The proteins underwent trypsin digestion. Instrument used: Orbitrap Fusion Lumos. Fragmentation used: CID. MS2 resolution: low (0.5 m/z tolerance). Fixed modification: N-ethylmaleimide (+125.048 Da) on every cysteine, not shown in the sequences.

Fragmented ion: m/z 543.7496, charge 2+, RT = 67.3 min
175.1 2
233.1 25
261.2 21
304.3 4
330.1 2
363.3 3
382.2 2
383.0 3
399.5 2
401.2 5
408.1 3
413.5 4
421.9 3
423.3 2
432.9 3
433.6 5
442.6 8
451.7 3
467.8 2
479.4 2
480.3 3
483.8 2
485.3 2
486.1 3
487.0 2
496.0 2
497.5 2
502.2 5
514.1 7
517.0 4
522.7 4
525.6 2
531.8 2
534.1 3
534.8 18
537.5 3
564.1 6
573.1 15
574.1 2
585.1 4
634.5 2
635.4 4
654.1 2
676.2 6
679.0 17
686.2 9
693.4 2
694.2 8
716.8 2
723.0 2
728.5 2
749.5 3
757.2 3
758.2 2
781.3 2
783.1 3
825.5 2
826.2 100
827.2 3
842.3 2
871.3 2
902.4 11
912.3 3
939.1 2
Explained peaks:
mz,ion
175.1,y1
564.1,y4
679.0,y5
826.2,y6
261.2,b2
408.1,b3
654.1,b5
912.3,b7
233.1,a2
534.8,precursor-18^2+
827.2,y6 isotope
Top candidate: FLFDMEER [99%]
Modifications: none; Molecular formula: C49H71N11O15S; Calculated mass: 1085.4852 Da; Error: -0.5 ppm; Intensity explained: 52%; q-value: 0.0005; Residues whose order the peaks leave open: F1-L2